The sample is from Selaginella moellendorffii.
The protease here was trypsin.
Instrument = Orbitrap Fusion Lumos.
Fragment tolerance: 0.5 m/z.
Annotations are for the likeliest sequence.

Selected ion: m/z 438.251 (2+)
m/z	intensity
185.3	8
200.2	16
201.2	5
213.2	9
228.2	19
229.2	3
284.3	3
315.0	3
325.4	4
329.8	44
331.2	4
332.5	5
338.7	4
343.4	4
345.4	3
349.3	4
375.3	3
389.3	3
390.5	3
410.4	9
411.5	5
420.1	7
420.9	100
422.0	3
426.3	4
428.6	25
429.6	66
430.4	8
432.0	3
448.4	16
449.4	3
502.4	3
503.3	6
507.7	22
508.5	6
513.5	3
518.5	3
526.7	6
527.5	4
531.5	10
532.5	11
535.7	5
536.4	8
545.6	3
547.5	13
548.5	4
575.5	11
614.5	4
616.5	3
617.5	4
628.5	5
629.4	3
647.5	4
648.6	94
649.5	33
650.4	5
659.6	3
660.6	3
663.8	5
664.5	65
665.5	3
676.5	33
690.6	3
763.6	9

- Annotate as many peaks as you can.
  {"349.3": "y3", "448.4": "y4", "547.5": "y5", "648.6": "y6", "228.2": "b2", "614.5": "b6", "410.4": "b4-H2O", "200.2": "a2", "429.6": "precursor-H2O^2", "449.4": "y4 isotope", "548.5": "y5 isotope", "649.5": "y6 isotope"}

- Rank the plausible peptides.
  #1 NITVVSSR (prob. 0.98)

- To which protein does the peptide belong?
  Glyceraldehyde-3-phosphate dehydrogenase (SELMODRAFT_179517, D8SGI8), residues 136 to 143.